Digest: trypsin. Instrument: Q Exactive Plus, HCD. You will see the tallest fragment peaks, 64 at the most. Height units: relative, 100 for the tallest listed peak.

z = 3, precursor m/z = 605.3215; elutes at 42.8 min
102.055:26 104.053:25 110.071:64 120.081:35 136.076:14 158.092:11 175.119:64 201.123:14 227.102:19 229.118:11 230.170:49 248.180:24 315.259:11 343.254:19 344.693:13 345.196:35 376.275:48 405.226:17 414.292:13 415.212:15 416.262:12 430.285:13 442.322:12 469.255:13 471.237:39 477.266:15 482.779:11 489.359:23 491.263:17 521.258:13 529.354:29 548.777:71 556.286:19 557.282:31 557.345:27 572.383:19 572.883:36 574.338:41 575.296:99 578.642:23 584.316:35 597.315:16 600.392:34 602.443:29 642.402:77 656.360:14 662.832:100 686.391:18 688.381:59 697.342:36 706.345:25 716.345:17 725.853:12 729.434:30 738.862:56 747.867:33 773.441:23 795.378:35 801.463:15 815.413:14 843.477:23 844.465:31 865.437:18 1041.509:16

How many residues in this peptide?
A total of 13 residues.

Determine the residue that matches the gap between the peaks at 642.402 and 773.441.
Measured gap 131.039 versus residue mass 131.040: a match to methionine (M).

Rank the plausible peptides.
1) (+229.16)-ALLDMPEVQEHFR | 98%

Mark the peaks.
175.119 [y1] | 716.345 [y5] | 815.413 [y6] | 1041.509 [y8] | 521.258 [y8++] | 414.292 [b2] | 642.402 [b4] | 773.441 [b5] | 158.092 [y1-NH3] | 102.055 [immonium E] | 104.053 [immonium M] | 110.071 [immonium H] | 120.081 [immonium F] | 230.170 [tag ion]

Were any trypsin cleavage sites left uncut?
None were missed.

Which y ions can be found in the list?
y1, y5, y6 and y8.

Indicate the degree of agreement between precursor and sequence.
Theory gives m/z 605.3205; the error is then +1.7 ppm.

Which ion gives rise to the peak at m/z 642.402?
The ion b4 accounts for m/z 642.402: the first 4 residues (ALLD), charge 1+.